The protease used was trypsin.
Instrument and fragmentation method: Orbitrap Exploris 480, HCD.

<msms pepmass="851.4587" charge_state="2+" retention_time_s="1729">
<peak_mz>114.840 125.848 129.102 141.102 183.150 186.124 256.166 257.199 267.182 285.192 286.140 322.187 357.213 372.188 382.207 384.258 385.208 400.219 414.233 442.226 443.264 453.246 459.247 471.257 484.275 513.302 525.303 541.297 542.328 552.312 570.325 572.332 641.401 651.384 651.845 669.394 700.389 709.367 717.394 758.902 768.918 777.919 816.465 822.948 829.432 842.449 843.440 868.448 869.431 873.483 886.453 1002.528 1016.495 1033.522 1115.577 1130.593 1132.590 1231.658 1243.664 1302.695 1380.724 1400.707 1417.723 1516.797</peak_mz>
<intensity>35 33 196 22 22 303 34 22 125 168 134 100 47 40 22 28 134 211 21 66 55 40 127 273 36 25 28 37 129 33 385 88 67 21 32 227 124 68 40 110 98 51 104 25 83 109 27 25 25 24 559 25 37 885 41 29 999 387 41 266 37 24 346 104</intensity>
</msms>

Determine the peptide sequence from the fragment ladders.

Precursor m/z 851.4587 at 2+ works out to 1700.903 Da neutral mass.

y ladder from the C-terminus, baseline water + proton = 19.018:
y2 322.187: +303.169 = possibly F + R (order not shown)
y3 459.247: +137.060 = H
y4 572.332: +113.085 = L/I
y5 700.389: +128.057 = Q
y6 829.432: +129.043 = E
y7 886.453: +57.021 = G
y8 1033.522: +147.069 = F
y9 1132.590: +99.068 = V
y10 1231.658: +99.068 = V
y11 1302.695: +71.037 = A
y12 1417.723: +115.028 = D
y13 1516.797: +99.074 = V
Whole peptide (MH+) minus the last y ion: 185.11 = possibly G + K (order not shown)

b series, read from the N-terminus, starting from a proton (1.007):
b2 186.124: +185.117 = possibly G + K (order not shown)
b3 285.192: +99.068 = V
b4 400.219: +115.027 = D
b5 471.257: +71.038 = A
b6 570.325: +99.068 = V
b7 669.394: +99.069 = V
b8 816.465: +147.071 = F
b9 873.483: +57.018 = G
b10 1002.528: +129.045 = E
b11 1130.593: +128.065 = Q
b12 1243.664: +113.071 = L/I
b13 1380.724: +137.060 = H
Last b ion to whole peptide (MH+, less water): 303.18 = possibly F + R (order not shown)

So far the sequence reads (185.117 Da)VDAVVFGEQLH(303.169 Da), with masses in place of the unread parts. L is written for L/I.

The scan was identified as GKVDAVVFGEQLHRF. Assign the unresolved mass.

Gap 185.117 -> GK (185.116)
Gap 303.169 -> RF (303.170)
Total: 1700.900 Da calculated, 1700.903 Da from the precursor.

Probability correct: 99%
Labelled peaks: 186.124 -> b2+, 257.199 -> a3+, 267.182 -> b3-H2O+, 285.192 -> b3+, 286.140 -> internal VDA, 322.187 -> y2+, 382.207 -> b4-H2O+, 385.208 -> internal VDAV, 400.219 -> b4+, 414.233 -> internal KVDA, 443.264 -> a5+, 453.246 -> b5-H2O+, 459.247 -> y3+, 471.257 -> b5+, 542.328 -> a6+, 552.312 -> b6-H2O+, 570.325 -> b6+, 572.332 -> y4+, 641.401 -> a7+, 651.384 -> b7-H2O+, 651.845 -> y11++, 669.394 -> b7+, 700.389 -> y5+, 709.367 -> y12++, 758.902 -> y13++, 768.918 -> b14++, 816.465 -> b8+, 822.948 -> y14++, 829.432 -> y6+, 842.449 -> prec-H2O++, 868.448 -> y7-H2O+, 869.431 -> y7-NH3+, 873.483 -> b9+, 886.453 -> y7+, 1002.528 -> b10+, 1016.495 -> y8-NH3+, 1033.522 -> y8+, 1130.593 -> b11+, 1132.590 -> y9+, 1231.658 -> y10+, 1243.664 -> b12+, 1302.695 -> y11+, 1380.724 -> b13+, 1400.707 -> y12-NH3+, 1417.723 -> y12+, 1516.797 -> y13+